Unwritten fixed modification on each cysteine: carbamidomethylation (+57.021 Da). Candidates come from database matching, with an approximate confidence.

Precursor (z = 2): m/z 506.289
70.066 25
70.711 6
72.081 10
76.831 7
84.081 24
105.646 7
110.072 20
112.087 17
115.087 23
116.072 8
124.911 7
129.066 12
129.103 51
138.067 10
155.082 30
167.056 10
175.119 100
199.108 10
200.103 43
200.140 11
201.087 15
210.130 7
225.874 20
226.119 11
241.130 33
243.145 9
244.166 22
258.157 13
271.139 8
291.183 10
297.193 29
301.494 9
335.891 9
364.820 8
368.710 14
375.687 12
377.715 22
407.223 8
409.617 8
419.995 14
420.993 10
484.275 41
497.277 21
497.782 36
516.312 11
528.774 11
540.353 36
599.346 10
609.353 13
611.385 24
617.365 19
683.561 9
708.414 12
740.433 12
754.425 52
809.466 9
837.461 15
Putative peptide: TRHTLVER [near certain]
Mods: none
Molecular formula: C42H74N16O13
Cleavages seen: 6 of 7
From protein: 4-hydroxyphenylpyruvate dioxygenase (hppD, A0ABY6I8Q6)
Location: 149-156
Observed mass: 1010.563 Da
Residues whose order the peaks leave open: T1-R2
Interpreted peaks: 72.081 [V immonium], 110.072 [H immonium], 112.087 [R-NH3 immonium], 175.119 [y1], 241.130 [b2-NH3], 258.157 [b2], 368.710 [y6-H2O^2], 377.715 [y6^2], 497.277 [parent-H2O^2], 497.782 [parent-NH3^2], 516.312 [y4], 599.346 [y5-H2O], 609.353 [b5], 617.365 [y5], 708.414 [b6], 754.425 [y6], 809.466 [a7], 837.461 [b7]

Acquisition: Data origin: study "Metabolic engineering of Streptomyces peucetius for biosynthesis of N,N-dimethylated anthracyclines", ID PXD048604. The sample material stems from Streptomyces peucetius subsp. caesius. The peptides result from digestion with trypsin. Fragmentation was carried out by HCD, with Q Exactive HF as the instrument.